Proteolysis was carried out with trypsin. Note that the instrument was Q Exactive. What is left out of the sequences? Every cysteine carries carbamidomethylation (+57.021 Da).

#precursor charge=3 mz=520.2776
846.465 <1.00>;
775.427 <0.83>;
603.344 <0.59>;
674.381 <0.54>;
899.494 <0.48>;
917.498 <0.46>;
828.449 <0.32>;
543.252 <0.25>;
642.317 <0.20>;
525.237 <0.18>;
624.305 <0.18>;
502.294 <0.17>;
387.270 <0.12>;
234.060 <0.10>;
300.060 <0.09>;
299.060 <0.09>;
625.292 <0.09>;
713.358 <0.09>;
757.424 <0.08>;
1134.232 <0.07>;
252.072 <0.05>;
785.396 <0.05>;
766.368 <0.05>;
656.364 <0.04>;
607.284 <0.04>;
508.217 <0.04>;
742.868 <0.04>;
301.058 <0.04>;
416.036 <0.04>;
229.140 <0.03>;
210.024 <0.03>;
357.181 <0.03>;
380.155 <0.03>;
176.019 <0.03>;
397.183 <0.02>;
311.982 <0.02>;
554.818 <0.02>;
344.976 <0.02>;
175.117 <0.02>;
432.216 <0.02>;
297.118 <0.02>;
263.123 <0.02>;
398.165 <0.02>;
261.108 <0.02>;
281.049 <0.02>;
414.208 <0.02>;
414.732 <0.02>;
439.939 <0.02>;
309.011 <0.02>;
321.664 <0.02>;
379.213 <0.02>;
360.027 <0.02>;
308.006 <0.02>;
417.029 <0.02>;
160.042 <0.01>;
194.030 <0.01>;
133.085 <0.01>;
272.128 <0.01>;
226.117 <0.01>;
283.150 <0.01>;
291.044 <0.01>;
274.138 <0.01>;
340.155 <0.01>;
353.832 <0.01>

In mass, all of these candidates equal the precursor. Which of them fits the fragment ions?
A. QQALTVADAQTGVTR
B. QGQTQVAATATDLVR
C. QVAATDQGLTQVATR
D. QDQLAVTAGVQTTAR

B
Matched fragment ions of the b and y series: 1 for A, 11 for B, 1 for C and 1 for D.

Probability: 99%
Matched peaks:
* 175.117 = y1
* 274.138 = internal TAT
* 297.118 = b3-NH3
* 379.213 = y7-H2O²⁺
* 387.270 = y3
* 397.183 = b4-H2O
* 398.165 = b4-NH3
* 414.732 = y8-H2O²⁺
* 502.294 = y4
* 525.237 = b5-H2O
* 543.252 = b5
* 603.344 = y5
* 624.305 = b6-H2O
* 625.292 = b6-NH3
* 642.317 = b6
* 656.364 = y6-H2O
* 674.381 = y6
* 713.358 = b7
* 757.424 = y7-H2O
* 775.427 = y7
* 828.449 = y8-H2O
* 846.465 = y8
* 899.494 = y9-H2O
* 917.498 = y9